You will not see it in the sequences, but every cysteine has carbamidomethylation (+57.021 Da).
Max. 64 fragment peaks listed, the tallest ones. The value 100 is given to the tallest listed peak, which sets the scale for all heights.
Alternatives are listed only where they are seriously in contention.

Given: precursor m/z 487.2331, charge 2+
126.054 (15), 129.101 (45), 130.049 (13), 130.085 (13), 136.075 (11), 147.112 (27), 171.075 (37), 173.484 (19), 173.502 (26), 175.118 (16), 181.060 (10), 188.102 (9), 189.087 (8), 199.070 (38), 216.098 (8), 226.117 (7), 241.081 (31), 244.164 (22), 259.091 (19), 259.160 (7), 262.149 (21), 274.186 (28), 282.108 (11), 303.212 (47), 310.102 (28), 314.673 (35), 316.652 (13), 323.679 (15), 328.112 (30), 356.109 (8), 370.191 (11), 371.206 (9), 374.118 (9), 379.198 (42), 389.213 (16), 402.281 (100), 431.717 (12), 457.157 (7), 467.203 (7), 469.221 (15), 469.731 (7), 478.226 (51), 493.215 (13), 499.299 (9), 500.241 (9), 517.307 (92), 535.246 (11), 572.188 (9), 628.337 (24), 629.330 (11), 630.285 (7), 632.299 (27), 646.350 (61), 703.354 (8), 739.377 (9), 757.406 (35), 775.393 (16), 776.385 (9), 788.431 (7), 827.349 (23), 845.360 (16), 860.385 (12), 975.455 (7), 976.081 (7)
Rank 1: (-17.03)-QSEEDVRK 99%
PTMs: cyclisation to pyroglutamate on the N-terminus | Chemical formula: C39H64N12O17 | Precursor error: +0.4 ppm | Backbone bonds with an ion: 7 of 7 | Observed mass: 972.452 Da | Order not shown by the fragments: none
Assigned peaks:
129.101  y1-H2O
130.085  y1-NH3
147.112  y1
171.075  a2
181.060  b2-H2O
199.070  b2
241.081  internal-EE-H2O
259.091  internal-EE
259.160  y4++
303.212  y2
310.102  b3-H2O
314.673  y5-H2O++
323.679  y5++
328.112  b3
356.109  internal-EED-H2O
374.118  internal-EED
379.198  y6-H2O++
402.281  y3
431.717  y7++
457.157  b4
478.226  prec-H2O++
499.299  y4-H2O
500.241  internal-EDVR
517.307  y4
572.188  b5
628.337  y5-H2O
629.330  y5-NH3
646.350  y5
775.393  y6
827.349  b7

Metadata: The sample was obtained from Mus musculus. The protein sample was treated with trypsin for digestion. Data were collected with HCD fragmentation on Orbitrap Fusion Lumos.